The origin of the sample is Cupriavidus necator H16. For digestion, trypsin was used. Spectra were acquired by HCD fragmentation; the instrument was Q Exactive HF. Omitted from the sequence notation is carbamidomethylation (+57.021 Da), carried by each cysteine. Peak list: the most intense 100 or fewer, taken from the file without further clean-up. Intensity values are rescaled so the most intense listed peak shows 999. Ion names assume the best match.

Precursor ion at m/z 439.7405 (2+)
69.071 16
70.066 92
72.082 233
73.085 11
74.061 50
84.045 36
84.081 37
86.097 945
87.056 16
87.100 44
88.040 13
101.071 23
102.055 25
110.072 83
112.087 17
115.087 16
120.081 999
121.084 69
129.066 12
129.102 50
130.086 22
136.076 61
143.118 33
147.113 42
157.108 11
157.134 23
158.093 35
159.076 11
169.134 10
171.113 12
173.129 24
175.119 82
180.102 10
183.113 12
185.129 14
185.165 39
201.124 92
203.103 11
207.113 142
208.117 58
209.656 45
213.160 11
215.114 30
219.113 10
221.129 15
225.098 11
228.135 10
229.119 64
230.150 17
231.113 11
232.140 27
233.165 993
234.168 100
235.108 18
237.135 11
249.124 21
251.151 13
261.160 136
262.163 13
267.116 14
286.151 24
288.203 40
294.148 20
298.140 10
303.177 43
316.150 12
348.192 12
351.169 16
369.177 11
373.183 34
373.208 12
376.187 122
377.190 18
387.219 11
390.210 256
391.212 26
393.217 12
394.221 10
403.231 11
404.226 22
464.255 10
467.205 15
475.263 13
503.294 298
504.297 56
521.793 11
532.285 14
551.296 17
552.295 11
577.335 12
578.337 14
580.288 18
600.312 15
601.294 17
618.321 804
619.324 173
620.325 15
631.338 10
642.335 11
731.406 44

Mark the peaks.
175.119: y1 +R, 232.140: y2 +G, 303.177: y3 +A, 390.210: y4 +S, 503.294: y5 +I, 618.321: y6 +D, 731.406: y7 +I, 261.160: b2 +FI, 376.187: b3 +D, 157.108: y1-H2O, 158.093: y1-NH3, 215.114: y2-NH3, 286.151: y3-NH3, 373.183: y4-NH3, 600.312: y6-H2O, 601.294: y6-NH3, 233.165: a2, 348.192: a3, 101.071: internal-AG-CO, 129.066: internal-AG, 159.076: internal-SA, 173.129: internal-IS-CO, 183.113: internal-IS-H2O, 201.124: internal-IS, 229.119: internal-ID, 298.140: internal-DIS-H2O, 316.150: internal-DIS, 86.097: L/I immonium, 88.040: D immonium, 112.087: R-NH3 immonium, 120.081: F immonium, 87.100: L/I immonium+i, 121.084: F immonium+i, 234.168: a2+i, 262.163: b2+i, 377.190: b3+i, 391.212: y4+i, 504.297: y5+i, 619.324: y6+i, 620.325: y6+2i

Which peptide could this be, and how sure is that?
- FIDISAGR | high

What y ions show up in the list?
y1, y2, y3, y4, y5, y6 and y7.

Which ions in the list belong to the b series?
b2 and b3.

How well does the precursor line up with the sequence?
Theory gives m/z 439.7402; the error is then +0.8 ppm.

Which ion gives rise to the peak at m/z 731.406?
The ion at m/z 731.406 is y7, corresponding to the last 7 residues (IDISAGR), charge 1+.